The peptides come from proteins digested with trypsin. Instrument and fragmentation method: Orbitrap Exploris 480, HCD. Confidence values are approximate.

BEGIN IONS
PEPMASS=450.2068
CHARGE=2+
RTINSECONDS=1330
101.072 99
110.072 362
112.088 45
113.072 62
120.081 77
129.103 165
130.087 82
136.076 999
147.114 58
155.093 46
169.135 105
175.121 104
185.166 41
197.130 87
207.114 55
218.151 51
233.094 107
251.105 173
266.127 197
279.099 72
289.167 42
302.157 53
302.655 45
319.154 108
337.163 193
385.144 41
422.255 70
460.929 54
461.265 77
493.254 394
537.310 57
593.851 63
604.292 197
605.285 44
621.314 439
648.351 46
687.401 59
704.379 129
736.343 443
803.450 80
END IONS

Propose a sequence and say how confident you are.
#1 YDQGFNR (firm)

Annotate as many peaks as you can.
175.121,y1
289.167,y2
493.254,y4
621.314,y5
736.343,y6
279.099,b2
604.292,y5-NH3
251.105,a2
101.072,Q immonium
112.088,R-NH3 immonium
120.081,F immonium
136.076,Y immonium

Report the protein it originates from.
Deoxyhypusine synthase (C3Y92_09330, A0A4P6HJM4, Solidesulfovibrio carbinolicus), residues 104 to 110.

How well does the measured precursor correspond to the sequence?
Calculation gives m/z 450.2039, hence an error of +6.3 ppm.

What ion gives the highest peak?
The ion at m/z 136.076 is Y immonium, corresponding to the immonium ion of tyrosine.

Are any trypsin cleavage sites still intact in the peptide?
Missed sites: 0.